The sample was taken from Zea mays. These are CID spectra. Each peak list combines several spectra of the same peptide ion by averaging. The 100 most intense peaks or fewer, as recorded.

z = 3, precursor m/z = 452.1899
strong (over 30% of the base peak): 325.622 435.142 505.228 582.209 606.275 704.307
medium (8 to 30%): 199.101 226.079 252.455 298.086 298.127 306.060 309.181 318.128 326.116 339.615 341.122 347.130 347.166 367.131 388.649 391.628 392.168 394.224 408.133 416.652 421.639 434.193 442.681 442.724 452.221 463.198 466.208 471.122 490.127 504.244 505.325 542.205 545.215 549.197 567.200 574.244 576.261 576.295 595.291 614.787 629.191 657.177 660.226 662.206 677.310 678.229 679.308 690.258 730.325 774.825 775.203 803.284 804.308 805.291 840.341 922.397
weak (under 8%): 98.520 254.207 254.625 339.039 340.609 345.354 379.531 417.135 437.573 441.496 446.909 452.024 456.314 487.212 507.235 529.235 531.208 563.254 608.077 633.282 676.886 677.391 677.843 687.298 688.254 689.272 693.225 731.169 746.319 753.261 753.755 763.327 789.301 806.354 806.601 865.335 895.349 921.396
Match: HC[Carbamidomethyl]HNEATASGDR
Confidence in the match: firm, 99%
Alternative assignments: none
Intensity explained: 32%
Cleavages seen: 8 of 11
Stretches of unproven order: H1-C2, G10-R12
Interpreted peaks: 298.086 [b2]; 339.615 [b5^2]; 347.166 [y3]; 416.652 [b7-H2O^2]; 417.135 [b3-H2O]; 434.193 [y4]; 435.142 [b3]; 487.212 [y5-H2O]; 505.228 [y5]; 529.235 [y10^2]; 531.208 [b4-H2O]; 549.197 [b4]; 582.209 [b11-NH3^2]; 606.275 [y6]; 660.226 [b5-H2O]; 677.310 [y7]; 678.229 [b5]; 789.301 [y8-NH3]; 806.354 [y8]; 921.396 [b8]